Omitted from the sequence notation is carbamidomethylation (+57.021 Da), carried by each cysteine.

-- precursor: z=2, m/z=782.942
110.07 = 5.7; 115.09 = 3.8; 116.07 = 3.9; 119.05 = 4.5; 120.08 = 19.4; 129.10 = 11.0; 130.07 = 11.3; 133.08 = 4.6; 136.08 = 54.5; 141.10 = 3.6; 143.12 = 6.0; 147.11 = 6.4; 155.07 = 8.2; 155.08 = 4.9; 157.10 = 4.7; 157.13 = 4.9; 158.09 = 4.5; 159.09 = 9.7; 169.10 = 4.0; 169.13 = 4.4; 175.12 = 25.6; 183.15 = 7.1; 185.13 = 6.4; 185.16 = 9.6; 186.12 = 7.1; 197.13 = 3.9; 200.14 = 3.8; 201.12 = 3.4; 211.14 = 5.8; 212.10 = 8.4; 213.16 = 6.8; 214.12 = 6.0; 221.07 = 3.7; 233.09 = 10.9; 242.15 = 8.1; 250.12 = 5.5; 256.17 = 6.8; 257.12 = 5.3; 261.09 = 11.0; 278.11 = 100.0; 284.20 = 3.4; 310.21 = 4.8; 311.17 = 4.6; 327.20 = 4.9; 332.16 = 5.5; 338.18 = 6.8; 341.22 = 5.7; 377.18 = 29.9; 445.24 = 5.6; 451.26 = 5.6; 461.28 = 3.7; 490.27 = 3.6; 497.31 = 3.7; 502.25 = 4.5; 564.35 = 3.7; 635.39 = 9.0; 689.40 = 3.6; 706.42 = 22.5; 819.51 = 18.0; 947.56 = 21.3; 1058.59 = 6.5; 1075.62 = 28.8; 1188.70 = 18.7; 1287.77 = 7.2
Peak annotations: 175.12 (y1 +R) | 338.18 (y2 +Y) | 451.26 (y3 +L) | 564.35 (y4 +L) | 635.39 (y5 +A) | 706.42 (y6 +A) | 819.51 (y7 +I) | 947.56 (y8 +Q) | 1075.62 (y9 +Q) | 1188.70 (y10 +L) | 1287.77 (y11 +V) | 278.11 (b2 +YN) | 377.18 (b3 +V) | 490.27 (b4 +L) | 158.09 (y1-NH3) | 689.40 (y6-NH3) | 1058.59 (y9-NH3) | 261.09 (b2-NH3) | 250.12 (a2) | 157.13 (IA-CO internal) | 185.13 (IA internal) | 185.16 (VL-CO internal) | 186.12 (NV-CO internal) | 213.16 (VL internal) | 214.12 (NV internal) | 242.15 (LQ internal) | 256.17 (IAA internal) | 257.12 (QQ internal) | 327.20 (NVL internal) | 341.22 (VLQ internal) | 136.08 (immonium Y)
Peptide call: YNVLQQIAALLYR, 99%
Modifications: none
Formula: C73H117N19O19
Explained intensity: 70%
Cleavages seen: 11 of 12
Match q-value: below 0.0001
From protein: NAD-dependent aldehyde dehydrogenase (NITMOv2_4299, A0A0K2GIB6)
Organism: Nitrospira moscoviensis
Measured neutral mass: 1563.869 Da
Order not shown by the fragments: Y1-N2

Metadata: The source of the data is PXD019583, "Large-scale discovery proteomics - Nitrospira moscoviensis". The sample under study is from Nitrospira moscoviensis. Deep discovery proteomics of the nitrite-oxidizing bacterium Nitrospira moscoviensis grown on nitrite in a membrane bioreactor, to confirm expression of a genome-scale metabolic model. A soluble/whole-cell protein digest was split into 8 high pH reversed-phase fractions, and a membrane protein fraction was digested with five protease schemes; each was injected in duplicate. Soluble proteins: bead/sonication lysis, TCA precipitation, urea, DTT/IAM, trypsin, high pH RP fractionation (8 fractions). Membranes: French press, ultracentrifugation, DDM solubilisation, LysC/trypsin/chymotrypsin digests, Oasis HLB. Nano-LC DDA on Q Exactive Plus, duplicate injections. Sample conditions: run type: fraction series; strain: M-1; genome: NZ_CP011801.1; material: cells; medium: NOB mineral salts medium with nitrite; setting: membrane bioreactor, steady state; extract: soluble protein fraction, high pH reversed-phase fractionated; fraction: high pH fraction 8. Proteins were cut into peptides with trypsin.